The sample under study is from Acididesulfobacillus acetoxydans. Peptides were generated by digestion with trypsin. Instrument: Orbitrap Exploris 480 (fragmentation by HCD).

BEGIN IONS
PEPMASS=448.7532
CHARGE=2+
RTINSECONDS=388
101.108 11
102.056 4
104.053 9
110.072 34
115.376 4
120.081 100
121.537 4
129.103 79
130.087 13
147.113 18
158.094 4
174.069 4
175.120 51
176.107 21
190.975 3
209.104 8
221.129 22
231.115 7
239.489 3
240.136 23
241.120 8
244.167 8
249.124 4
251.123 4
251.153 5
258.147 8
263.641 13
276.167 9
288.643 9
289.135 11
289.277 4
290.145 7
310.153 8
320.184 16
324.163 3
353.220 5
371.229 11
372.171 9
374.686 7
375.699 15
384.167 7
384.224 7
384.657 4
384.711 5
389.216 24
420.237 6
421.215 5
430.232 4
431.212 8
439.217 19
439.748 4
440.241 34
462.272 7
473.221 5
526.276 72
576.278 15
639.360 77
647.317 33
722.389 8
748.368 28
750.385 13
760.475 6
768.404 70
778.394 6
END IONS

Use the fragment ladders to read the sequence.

Given a precursor m/z of 448.7532 and a charge of 2+, the neutral mass equals 895.492 Da.

y series, read from the C-terminus, starting from water plus a proton (19.018):
y1 175.120: +156.102 = R
y2 290.145: +115.025 = D
y3 389.216: +99.071 = V
y4 526.276: +137.060 = H
y5 639.360: +113.084 = L/I
y6 768.404: +129.044 = E
From the last y ion up to MH+: 128.10 = K

b series, N-terminal residue first, counted from a proton (1.007):
b2 258.147: +257.140 = maybe E + K, or R + T; order not shown
b3 371.229: +113.082 = L/I
b? 722.389: +351.160 = a gap, not read here
Between the last b ion and the whole peptide (MH+ - H2O): 156.10 = R

Peptide match KEIHVDR; calc. mass 895.488 Da. Telling L from I takes more than these masses.

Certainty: near certain
Annotated peaks:
* 175.120 = y(1)+
* 290.145 = y(2)+
* 389.216 = y(3)+
* 526.276 = y(4)+
* 263.641 = y(4)++
* 639.360 = y(5)+
* 320.184 = y(5)++
* 768.404 = y(6)+
* 258.147 = b(2)+
* 371.229 = b(3)+
* 722.389 = b(6)+
* 158.094 = y(1)-NH3+
* 375.699 = y(6)-H2O++
* 240.136 = b(2)-H2O+
* 241.120 = b(2)-NH3+
* 353.220 = b(3)-H2O+
* 101.108 = a(1)+
* 439.748 = p-H2O++
* 440.241 = p-NH3++
* 251.153 = int IH
* 102.056 = imm E
* 110.072 = imm H